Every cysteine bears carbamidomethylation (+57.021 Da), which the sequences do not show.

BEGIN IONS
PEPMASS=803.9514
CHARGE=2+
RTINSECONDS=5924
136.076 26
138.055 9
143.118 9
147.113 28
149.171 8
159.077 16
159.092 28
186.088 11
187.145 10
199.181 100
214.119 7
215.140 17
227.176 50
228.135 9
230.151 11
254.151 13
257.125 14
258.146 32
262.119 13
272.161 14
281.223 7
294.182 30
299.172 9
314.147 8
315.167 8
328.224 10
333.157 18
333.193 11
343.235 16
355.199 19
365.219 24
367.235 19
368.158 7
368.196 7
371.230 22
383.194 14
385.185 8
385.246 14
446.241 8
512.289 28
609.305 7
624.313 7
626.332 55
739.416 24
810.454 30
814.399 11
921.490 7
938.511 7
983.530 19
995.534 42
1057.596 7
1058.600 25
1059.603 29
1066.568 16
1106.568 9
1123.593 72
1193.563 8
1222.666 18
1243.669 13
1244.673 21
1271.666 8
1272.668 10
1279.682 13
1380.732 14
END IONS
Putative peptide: IITGVGAGQAINFAFK
Probability correct: 0.99
PTMs: none; Theoretical neutral mass: 1605.8879 Da; Matched intensity: 72%; Cleavages seen: 14 of 15; Protein: DJ-1 family protein (HMPREF0397_0950, D5RCL5)
Peak assignments: y1 (147.113); int(TG) (159.077); int(GQ) (186.088); int(IT-CO) (187.145); a2 (199.181); int(GVG) (214.119); int(IT) (215.140); b2 (227.176); int(IN) (228.135); int(ITG-H2O) (254.151); int(AGQ) (257.125); int(TGV) (258.146); int(NF) (262.119); int(ITG) (272.161); y2 (294.182); int(AIN) (299.172); int(GAGQ) (314.147); int(TGVG) (315.167); b3 (328.224); int(NFA) (333.157); y3 (365.219); b4-H2O (367.235); int(ITGV) (371.230); b4 (385.246); int(AINF) (446.241); y4 (512.289); y5-NH3 (609.305); y5 (626.332); y6 (739.416); y7 (810.454); y8-NH3 (921.490); y8 (938.511); y9 (995.534); y10 (1066.568); y11-NH3 (1106.568); y11 (1123.593); y12 (1222.666); y13 (1279.682); y14 (1380.732)

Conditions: The biological source of the sample is Fusobacterium nucleatum subsp. nucleatum ATCC 23726. Conditions of this sample: strain: ATCC 23726; material: cells; genome: NZ_CP028109.1. The proteins were cleaved with trypsin. The fragmentation method was HCD, and the measurements were made on Orbitrap Fusion.